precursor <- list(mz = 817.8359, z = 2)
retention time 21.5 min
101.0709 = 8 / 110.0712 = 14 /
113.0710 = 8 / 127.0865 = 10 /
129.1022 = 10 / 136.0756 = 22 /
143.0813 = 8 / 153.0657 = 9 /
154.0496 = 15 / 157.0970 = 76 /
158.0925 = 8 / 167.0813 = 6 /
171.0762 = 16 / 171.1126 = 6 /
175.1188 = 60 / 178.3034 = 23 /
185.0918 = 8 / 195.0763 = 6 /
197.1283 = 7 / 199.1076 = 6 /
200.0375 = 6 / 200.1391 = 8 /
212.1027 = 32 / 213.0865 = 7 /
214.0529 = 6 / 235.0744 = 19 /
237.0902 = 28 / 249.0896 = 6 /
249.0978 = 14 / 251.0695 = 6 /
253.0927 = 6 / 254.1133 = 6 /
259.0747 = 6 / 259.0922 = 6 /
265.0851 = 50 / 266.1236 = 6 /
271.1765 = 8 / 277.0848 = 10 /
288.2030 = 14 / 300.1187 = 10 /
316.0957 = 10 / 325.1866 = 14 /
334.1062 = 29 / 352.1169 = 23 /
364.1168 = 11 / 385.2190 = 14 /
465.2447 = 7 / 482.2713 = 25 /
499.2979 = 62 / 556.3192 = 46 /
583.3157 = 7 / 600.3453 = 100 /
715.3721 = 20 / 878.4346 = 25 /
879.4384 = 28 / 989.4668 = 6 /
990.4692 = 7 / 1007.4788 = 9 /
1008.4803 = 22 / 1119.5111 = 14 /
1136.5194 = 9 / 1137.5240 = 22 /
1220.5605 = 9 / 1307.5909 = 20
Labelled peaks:
| m/z | ion |
|---|---|
| 175.12 | y1 +R |
| 288.20 | y2 +L |
| 499.30 | y4 +PN |
| 600.35 | y5 +T |
| 715.37 | y6 +D |
| 878.43 | y7 +Y |
| 1007.48 | y8 +E |
| 1136.52 | y9 +E |
| 265.09 | b2 +TM(diox) |
| 352.12 | b3 +S |
| 158.09 | y1-NH3 |
| 271.18 | y2-NH3 |
| 385.22 | y3-NH3 |
| 482.27 | y4-NH3 |
| 583.32 | y5-NH3 |
| 989.47 | y8-H2O |
| 334.11 | b3-H2O |
| 237.09 | a2 |
| 171.11 | int(TP-CO) |
| 199.11 | int(TP) |
| 212.10 | int(PN) |
| 235.07 | int(SM(ox)) |
| 249.09 | int(M(ox)E-CO) |
| 251.07 | int(M(diox)S) |
| 259.07 | int(M(ox)E-H2O) |
| 259.09 | int(EE) |
| 277.08 | int(M(ox)E) |
| 325.19 | int(PNL) |
| 364.12 | int(SM(ox)E) |
| 136.08 | immonium Y |
| 990.47 | y8-H2O isotope |
Proposed sequence: TM(diox)SM(ox)EEYDTPNLR - 85% / something else - 15%
Modifications: dioxidation on M2 and oxidation on M4
Chemical formula: C65H103N17O28S2
Mass error: -1.7 ppm
Matched intensity: 58%
Bond coverage: 10 of 12
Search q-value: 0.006
Organism: Scylla paramamosain
Neutral mass: 1633.657 Da
Order taken from the database: T1-M2, P10-N11

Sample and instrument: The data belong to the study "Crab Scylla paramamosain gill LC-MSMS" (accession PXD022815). The sample was taken from Scylla paramamosain. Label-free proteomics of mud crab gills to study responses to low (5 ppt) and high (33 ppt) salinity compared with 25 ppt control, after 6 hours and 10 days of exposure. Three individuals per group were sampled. Peptides were generated by digestion with trypsin. Instrument: Orbitrap Fusion Lumos; fragmentation: HCD.